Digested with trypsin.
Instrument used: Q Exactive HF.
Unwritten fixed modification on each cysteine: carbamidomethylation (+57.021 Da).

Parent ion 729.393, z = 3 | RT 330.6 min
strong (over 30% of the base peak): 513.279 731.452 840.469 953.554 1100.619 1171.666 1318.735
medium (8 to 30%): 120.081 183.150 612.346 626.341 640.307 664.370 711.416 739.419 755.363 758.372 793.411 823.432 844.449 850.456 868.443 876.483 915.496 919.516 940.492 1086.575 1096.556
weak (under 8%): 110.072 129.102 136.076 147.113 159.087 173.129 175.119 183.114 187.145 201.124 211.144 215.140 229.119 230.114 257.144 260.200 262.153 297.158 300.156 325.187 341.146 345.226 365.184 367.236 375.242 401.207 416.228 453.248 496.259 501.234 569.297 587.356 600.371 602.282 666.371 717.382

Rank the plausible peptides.
PITGAEEGLFAFITLNHLSR (very strong)

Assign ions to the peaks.
175.119 is y1 | 262.153 is y2 | 375.242 is y3 | 626.341 is y5 | 739.419 is y6 | 840.469 is y7 | 953.554 is y8 | 1100.619 is y9 | 1171.666 is y10 | 1318.735 is y11 | 211.144 is b2 | 569.297 is b6 | 755.363 is b8 | 868.443 is b9 | 823.432 is y7-NH3 | 183.150 is a2 | 173.129 is int(LS-CO) | 183.114 is int(LS-H2O) | 187.145 is int(IT-CO) | 201.124 is int(LS) | 215.140 is int(IT) | 230.114 is int(TGA) | 300.156 is int(EGL) | 110.072 is H immonium | 120.081 is F immonium

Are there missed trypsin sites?
Zero.

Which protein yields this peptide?
Nucleoside-triphosphatase 1 (NTP3, Q27893, Toxoplasma gondii), residues 230 to 249; it is shared, with other genes numbering 3.